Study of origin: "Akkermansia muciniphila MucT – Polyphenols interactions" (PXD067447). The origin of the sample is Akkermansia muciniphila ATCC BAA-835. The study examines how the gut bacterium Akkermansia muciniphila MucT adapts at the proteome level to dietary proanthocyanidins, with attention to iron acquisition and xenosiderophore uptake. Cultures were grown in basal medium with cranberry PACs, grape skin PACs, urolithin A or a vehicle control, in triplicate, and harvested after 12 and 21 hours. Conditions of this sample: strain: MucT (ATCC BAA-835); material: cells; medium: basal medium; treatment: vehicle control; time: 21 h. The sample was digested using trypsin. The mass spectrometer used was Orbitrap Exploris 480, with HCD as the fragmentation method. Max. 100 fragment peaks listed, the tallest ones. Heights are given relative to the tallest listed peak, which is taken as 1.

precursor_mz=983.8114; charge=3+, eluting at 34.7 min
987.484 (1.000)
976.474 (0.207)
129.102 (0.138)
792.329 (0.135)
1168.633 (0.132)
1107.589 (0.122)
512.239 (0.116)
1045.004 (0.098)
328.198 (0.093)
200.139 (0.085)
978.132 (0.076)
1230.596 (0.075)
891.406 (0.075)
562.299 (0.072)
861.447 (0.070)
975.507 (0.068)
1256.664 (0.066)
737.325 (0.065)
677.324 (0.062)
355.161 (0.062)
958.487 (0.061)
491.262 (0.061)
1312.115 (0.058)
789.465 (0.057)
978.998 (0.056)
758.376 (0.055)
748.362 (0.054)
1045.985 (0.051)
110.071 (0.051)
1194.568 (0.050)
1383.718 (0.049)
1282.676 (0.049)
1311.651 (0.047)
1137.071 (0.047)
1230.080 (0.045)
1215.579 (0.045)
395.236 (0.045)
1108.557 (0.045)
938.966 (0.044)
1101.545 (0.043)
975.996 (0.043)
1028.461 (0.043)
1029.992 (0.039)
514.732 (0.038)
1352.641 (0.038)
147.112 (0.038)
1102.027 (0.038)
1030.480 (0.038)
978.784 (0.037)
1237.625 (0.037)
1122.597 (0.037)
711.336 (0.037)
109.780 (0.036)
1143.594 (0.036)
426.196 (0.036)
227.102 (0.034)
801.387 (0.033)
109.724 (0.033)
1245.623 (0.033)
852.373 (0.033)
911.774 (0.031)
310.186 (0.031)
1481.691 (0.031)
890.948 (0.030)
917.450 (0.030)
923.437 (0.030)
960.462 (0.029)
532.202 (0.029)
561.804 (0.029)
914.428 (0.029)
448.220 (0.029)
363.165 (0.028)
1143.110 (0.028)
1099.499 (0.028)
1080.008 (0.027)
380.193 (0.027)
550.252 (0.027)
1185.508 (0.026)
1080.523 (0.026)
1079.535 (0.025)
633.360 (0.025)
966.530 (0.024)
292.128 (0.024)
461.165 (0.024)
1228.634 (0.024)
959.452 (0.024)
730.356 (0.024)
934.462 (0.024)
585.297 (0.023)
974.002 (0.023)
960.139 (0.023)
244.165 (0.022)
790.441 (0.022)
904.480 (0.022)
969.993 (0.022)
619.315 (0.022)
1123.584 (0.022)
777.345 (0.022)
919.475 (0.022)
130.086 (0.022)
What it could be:
1) AKQYADAIDPPANLEDDFADRPEFLK, probability 0.99
Mods: none; Molecular formula: C132H197N33O44; Error: -2.3 ppm; Intensity explained: 53%; Bond coverage: 18 of 25; Protein match: Sulfatase (Amuc_1033, B2UQX4); Residues: 234-259; Protein's organism: Akkermansia muciniphila; Precursor neutral mass: 2948.412 Da
Fragment annotation: y1-H2O = 129.102, y1-NH3 = 130.086, y1 = 147.112, b2 = 200.139, internal PE = 227.102, internal QY = 292.128, b3-H2O = 310.186, b3 = 328.198, internal QYA = 363.165, internal PPAN = 380.193, y6++ = 395.236, b4 = 491.262, y9++ = 561.804, b5 = 562.299, y10++ = 619.315, y5 = 633.360, b6 = 677.324, b7-H2O = 730.356, b7 = 748.362, y6 = 789.465, b8 = 861.447, y7 = 904.480, b17++ = 914.428, y16++ = 938.966, y8-NH3 = 958.487, b9-NH3 = 959.452, y25+++ = 960.139, b9 = 976.474, prec-NH3+++ = 978.132, y17++ = 987.484, y18++ = 1045.004, y19++ = 1101.545, y9 = 1122.597, y20++ = 1137.071, y21++ = 1194.568, y22++ = 1230.080, y10 = 1237.625, y11 = 1352.641, y12 = 1481.691